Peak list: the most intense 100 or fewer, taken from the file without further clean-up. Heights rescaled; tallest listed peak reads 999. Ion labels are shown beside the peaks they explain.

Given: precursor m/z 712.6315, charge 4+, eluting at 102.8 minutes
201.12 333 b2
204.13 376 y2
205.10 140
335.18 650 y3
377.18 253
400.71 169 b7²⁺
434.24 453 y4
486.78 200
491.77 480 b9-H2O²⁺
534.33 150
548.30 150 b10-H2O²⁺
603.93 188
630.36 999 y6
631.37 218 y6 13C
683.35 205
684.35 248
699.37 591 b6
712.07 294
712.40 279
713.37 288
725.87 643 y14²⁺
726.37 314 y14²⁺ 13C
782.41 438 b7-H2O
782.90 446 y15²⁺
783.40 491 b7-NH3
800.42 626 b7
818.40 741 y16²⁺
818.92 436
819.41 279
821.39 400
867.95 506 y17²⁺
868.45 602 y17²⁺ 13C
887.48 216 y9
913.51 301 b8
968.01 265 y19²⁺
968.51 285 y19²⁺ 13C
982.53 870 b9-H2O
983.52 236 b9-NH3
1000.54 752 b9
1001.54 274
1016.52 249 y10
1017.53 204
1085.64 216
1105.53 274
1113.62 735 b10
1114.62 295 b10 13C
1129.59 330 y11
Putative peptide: VTDRNITLSLVANPSHLEAADPVVMGK
Match probability: 0.99
PTMs: none; Formula: C123H207N35O40S; Calculated monoisotopic mass: 2846.4960 Da; Mass error: +0.3 ppm; Intensity explained: 76%; Backbone bonds with an ion: 16 of 26; Species: Mus musculus; Neutral mass: 2846.497 Da; Order not shown by the fragments: V1-T2, D3-I6, P14-H16, A19-D21, P22-V23, G26-K27

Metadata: This sample is of Mus musculus origin. Cleaved with trypsin. Tandem mass spectra were obtained on Orbitrap Exploris 480 by means of HCD fragmentation.